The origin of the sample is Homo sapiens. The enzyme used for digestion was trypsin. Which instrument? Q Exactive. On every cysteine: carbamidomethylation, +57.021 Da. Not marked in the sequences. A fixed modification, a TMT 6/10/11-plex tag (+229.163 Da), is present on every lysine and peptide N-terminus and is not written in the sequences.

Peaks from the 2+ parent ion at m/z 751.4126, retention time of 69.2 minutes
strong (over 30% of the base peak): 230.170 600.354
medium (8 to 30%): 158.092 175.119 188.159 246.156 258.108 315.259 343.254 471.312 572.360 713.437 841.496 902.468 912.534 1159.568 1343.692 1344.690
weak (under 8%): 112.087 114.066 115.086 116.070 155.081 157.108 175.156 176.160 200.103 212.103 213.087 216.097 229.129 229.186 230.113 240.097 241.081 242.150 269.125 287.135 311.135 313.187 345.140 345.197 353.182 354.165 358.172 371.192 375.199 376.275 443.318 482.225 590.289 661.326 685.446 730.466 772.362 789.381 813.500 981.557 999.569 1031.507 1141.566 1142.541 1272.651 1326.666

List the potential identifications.
#1 IQELQASQEAR | high

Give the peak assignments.
imm. R-NH3 = 112.087, y1-H2O = 157.108, y1-NH3 = 158.092, y1 = 175.119, int QA = 200.103, int SQ = 216.097, y2-NH3 = 229.129, int QE-CO = 230.113, intact tag = 230.170, int QE-H2O = 240.097, int LQ = 242.150, y2 = 246.156, int QE = 258.108, y5-NH3^2 = 287.135, int LQA = 313.187, a1 = 315.259, b1 = 343.254, int SQE = 345.140, int QEL-H2O = 353.182, y3-NH3 = 358.172, int QEL = 371.192, y3 = 375.199, a2 = 443.318, b2 = 471.312, a3 = 572.360, y5 = 590.289, b3 = 600.354, y6 = 661.326, a4 = 685.446, b4 = 713.437, y7-NH3 = 772.362, y7 = 789.381, a5 = 813.500, b5 = 841.496, y8 = 902.468, b6 = 912.534, b7-H2O = 981.557, b7 = 999.569, y9 = 1031.507, y10-H2O = 1141.566, y10-NH3 = 1142.541, y10 = 1159.568